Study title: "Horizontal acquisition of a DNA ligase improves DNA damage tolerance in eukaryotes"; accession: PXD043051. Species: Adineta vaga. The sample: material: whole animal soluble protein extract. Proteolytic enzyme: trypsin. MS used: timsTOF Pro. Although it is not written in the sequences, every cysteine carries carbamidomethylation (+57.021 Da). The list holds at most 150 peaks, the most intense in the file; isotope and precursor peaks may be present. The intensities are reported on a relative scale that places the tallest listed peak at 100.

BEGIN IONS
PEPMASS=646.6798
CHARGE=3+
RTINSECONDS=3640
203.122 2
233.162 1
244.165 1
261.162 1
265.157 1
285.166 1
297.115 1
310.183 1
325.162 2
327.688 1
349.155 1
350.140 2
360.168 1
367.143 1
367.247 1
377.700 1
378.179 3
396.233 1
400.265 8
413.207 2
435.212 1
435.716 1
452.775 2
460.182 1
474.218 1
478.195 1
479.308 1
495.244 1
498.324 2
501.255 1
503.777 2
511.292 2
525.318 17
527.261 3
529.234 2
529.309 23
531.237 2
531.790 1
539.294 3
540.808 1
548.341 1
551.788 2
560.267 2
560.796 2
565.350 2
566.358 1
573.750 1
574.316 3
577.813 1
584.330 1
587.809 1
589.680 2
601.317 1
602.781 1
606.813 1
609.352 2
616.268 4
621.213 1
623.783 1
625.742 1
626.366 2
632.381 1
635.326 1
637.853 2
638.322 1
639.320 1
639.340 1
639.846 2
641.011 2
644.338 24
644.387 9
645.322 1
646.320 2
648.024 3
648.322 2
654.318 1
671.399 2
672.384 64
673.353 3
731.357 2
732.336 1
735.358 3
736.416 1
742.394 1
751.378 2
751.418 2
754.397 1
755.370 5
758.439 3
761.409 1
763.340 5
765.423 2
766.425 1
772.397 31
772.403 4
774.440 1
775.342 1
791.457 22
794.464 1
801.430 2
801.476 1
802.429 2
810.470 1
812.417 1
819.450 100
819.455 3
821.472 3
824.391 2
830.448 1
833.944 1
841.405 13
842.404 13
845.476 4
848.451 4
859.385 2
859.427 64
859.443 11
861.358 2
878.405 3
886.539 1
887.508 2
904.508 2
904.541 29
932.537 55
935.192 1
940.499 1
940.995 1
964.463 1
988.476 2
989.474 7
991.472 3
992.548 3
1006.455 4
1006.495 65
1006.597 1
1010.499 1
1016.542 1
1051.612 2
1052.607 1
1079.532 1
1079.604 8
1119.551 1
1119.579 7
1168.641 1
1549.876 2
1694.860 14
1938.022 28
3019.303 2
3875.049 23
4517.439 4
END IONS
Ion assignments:
244.165 → y2 +PK
400.265 → y3 +R
529.309 → y4 +E
265.157 → y4^2
644.338 → y5 +D
772.397 → y6 +Q
859.427 → y7 +S
1006.495 → y8 +F
1119.579 → y9 +I
367.247 → b3 +RPL
525.318 → b5 +SA
672.384 → b6 +F
819.450 → b7 +F
932.537 → b8 +I
1079.604 → b9 +F
1694.860 → b14
511.292 → y4-H2O
755.370 → y6-NH3
377.700 → y6-H2O^2
841.405 → y7-H2O
988.476 → y8-H2O
989.474 → y8-NH3
495.244 → y8-NH3^2
551.788 → y9-NH3^2
833.944 → y14-H2O^2
327.688 → b6-H2O^2
801.430 → b7-H2O
531.790 → b9-NH3^2
639.340 → b11-NH3^2
644.387 → a6
791.457 → a7
904.541 → a8
1051.612 → a9
641.011 → prec-NH3^3
1938.022 → prec
261.162 → internal FI
478.195 → internal FSQD
529.234 → internal QDER
639.846 → b11-NH3^2+i
802.429 → b7-H2O+i
842.404 → y7-H2O+i
1052.607 → a9+i
Putative peptide: RPLSAFFIFSQDERPK 99%
PTMs: none | Chemical formula: C90H136N24O24 | Precursor mass error: +0.8 ppm | Backbone bonds with an ion: 11 of 15 | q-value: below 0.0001 | Precursor neutral mass: 1937.018 Da | Residues whose order the peaks leave open: R1-L3, S4-A5, P15-K16